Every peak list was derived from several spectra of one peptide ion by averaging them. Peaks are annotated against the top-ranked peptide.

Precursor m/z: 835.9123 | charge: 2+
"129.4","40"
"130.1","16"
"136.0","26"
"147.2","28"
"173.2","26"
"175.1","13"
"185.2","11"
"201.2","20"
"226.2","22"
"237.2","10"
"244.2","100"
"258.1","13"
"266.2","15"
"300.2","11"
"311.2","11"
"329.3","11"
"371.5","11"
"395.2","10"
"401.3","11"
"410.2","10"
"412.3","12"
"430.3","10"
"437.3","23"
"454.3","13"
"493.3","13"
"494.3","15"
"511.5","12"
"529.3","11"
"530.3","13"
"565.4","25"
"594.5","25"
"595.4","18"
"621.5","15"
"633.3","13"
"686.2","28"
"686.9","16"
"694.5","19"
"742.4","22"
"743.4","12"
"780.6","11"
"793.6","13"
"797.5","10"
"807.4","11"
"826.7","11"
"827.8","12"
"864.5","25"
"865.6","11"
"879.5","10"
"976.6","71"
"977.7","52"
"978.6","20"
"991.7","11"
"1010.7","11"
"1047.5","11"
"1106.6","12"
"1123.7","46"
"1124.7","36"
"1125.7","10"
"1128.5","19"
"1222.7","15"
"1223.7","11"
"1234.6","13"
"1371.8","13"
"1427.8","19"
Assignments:
147.2,y1
244.2,y2
621.5,y5
807.4,y6
1106.6,y9
1234.6,y10
1371.8,y11
201.2,b2
300.2,b3
437.3,b4
565.4,b5
694.5,b6
793.6,b7
864.5,b8
1427.8,b12
130.1,y1-NH3
226.2,y2-H2O
173.2,a2
865.6,b8 isotope
Proposed sequence: SIVHQEVAWFDDPK (confidence 99%)
Chemical formula: C77H111N19O23
Calculated mass: 1669.8100 Da
Intensity explained: 35%
Cleavages seen: 10 of 13

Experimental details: Derived from Zea mays. Acquired with HCD fragmentation. Fragment masses are of low resolution, good to about 0.5 m/z.